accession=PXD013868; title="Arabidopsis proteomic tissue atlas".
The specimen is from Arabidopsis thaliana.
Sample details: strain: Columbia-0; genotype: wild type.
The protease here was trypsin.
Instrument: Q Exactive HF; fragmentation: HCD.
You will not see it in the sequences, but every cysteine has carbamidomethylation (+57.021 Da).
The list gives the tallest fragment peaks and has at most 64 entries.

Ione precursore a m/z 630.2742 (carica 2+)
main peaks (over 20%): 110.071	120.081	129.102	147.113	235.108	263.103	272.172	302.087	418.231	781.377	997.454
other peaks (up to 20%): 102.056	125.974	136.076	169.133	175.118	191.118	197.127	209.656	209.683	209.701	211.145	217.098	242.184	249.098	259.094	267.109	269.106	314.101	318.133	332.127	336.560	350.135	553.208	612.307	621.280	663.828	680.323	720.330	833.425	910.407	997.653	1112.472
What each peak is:
ion	m/z
imm F	120.081
y4	418.231
b2	263.103
y9	997.454
y7	781.377
a2	235.108
y1-H2O	129.102
y1	147.113
y6	680.323
parent-H2O^2	621.280
b3	350.135
y10	1112.472
imm E	102.056
y8	910.407
b3-H2O	332.127
Match: FDSETFDPSSK
ID confidence: confident
Molecular formula: C55H78N12O22 | Calculated monoisotopic mass: 1258.5354 Da | Bond coverage: 7 of 10 | Observed mass: 1258.534 Da | Order not shown by the fragments: F6-D7, P8-S10